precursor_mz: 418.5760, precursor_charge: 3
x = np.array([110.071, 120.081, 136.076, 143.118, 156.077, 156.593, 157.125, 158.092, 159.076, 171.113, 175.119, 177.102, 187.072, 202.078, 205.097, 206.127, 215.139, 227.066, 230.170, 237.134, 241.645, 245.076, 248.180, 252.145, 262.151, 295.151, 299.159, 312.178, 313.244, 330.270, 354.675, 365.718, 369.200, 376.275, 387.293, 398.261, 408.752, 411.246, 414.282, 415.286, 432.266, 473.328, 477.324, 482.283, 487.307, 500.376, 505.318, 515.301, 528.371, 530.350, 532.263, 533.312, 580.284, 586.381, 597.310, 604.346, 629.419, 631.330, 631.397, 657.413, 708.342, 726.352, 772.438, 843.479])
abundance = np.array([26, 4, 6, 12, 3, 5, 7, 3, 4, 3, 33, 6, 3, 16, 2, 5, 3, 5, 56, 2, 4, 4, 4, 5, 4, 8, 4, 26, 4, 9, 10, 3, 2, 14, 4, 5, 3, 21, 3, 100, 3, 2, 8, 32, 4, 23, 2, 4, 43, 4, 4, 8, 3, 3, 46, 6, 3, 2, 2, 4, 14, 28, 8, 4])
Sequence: K[+229.1629]GLEDAVHR, probability 0.95
Calculated monoisotopic mass: 1252.7091 Da; Intensity explained: 80%; Bonds covered: 7 of 8; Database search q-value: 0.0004; Residues the ladder does not order: K1-G2
Ions assigned: imm. H 110.071 | GL-CO internal 143.118 | y2(2+) 156.593 | y1-NH3 158.092 | DA-CO internal 159.076 | GL internal 171.113 | y1 175.119 | DA internal 187.072 | y3(2+) 206.127 | ED-H2O internal 227.066 | intact tag 230.170 | VH internal 237.134 | y4(2+) 241.645 | ED internal 245.076 | y2-NH3 295.151 | y5(2+) 299.159 | y2 312.178 | a1 330.270 | y6-H2O(2+) 354.675 | a2 387.293 | b2-NH3 398.261 | y3 411.246 | b2 415.286 | y4 482.283 | a3 500.376 | b3 528.371 | y5-NH3 580.284 | y5 597.310 | a4 629.419 | b4 657.413 | y6-H2O 708.342 | y6 726.352 | b5 772.438 | b6 843.479

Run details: The sample comes from Chryseobacterium sp. P567. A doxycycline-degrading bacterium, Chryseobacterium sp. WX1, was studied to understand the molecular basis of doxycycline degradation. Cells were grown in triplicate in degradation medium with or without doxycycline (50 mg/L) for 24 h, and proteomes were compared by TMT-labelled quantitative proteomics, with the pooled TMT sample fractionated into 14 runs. Recorded for this sample: strain: WX1; material: cells; time: 24 h; medium: doxycycline degradation medium. Digestion enzyme: trypsin. For these measurements the instrument was Orbitrap Exploris 480 and fragmentation was done by HCD.